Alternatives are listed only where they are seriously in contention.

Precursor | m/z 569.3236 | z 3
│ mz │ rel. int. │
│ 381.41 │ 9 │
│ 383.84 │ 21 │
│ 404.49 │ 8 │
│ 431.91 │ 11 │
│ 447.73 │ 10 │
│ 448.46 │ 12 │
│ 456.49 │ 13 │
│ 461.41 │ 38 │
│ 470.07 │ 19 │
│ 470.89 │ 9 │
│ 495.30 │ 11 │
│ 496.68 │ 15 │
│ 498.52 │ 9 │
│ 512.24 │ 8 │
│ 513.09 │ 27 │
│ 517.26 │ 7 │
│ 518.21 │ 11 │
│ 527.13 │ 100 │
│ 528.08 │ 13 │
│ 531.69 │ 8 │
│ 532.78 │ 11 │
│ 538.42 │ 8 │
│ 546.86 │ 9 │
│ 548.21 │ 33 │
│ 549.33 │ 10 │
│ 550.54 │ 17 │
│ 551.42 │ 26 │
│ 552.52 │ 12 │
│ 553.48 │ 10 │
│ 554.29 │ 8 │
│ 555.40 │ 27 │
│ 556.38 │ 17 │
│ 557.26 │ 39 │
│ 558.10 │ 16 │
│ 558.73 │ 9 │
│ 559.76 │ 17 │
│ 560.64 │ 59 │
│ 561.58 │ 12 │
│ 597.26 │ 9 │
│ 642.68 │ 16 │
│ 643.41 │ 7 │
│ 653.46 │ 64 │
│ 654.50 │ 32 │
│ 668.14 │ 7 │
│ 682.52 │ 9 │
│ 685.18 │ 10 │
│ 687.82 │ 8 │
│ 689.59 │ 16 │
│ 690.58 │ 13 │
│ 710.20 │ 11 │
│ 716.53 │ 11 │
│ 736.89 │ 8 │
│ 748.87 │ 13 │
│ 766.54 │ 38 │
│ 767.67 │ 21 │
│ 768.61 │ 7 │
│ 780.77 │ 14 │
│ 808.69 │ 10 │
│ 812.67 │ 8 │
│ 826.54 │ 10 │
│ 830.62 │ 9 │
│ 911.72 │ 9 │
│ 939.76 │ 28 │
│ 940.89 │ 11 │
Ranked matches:
- KDVIVSPSILSANFSK selected as M+1 | 80%
- LDVGLIVGTALVGMYGK | 15%
More than one peptide fits the precursor and some of the fragments.
Peaks accounted for for the leading candidate: 381.41 = y3, 456.49 = b4, 461.41 = b9-H2O++, 495.30 = y4, 527.13 = b10++, 538.42 = b5-NH3, 555.40 = b5, 653.46 = y6, 654.50 = y6 13C, 766.54 = y7, 767.67 = y7 13C, 826.54 = b8, 939.76 = b9, 940.89 = b9 13C

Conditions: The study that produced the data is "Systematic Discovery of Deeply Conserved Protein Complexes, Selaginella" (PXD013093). The sample was obtained from Selaginella moellendorffii. Sample conditions: run type: fraction series; material: green tissue; extract: native protein extract, size exclusion chromatography; fraction: SEC fraction 30. enzyme=trypsin. Source instrument: Orbitrap Fusion Lumos. MS2 resolution: low (0.5 m/z tolerance).